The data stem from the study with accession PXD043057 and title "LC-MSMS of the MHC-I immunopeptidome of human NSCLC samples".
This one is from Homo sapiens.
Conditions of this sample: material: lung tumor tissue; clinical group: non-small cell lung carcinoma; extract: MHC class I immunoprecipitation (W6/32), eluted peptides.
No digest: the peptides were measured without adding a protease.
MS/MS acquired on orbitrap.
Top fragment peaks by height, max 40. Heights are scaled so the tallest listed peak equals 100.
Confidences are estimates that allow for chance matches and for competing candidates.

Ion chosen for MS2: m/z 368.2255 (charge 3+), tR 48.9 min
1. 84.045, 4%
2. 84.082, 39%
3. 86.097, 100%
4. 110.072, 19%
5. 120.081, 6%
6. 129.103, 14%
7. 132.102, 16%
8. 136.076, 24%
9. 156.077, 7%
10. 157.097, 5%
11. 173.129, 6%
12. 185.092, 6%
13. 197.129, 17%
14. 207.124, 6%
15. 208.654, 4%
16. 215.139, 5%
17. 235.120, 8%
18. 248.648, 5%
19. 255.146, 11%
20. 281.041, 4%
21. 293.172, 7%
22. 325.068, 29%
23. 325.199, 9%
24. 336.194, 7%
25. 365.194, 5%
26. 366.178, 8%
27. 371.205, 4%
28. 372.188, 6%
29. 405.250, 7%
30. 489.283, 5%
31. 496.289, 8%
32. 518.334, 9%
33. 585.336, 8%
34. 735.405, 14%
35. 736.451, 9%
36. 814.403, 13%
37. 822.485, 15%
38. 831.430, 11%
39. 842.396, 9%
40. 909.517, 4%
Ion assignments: 585.336: y5; 293.172: y5²⁺; 405.250: b3 +KLY; 518.334: b4 +L; 129.103: y1-H2O; 371.205: y3-H2O; 372.188: y3-NH3; 84.045: imm Q-NH3; 84.082: imm K-NH3; 86.097: imm L/I; 136.076: imm Y
Match: KLYLPVQNK
Conf.: fairly confident, 85%
Competing matches: none of these - doubtful, 15%
Modified residues: none; Monoisotopic mass: 1101.6546 Da; Error: +0.0 ppm; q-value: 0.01; Species: Homo sapiens; Precursor neutral mass: 1101.655 Da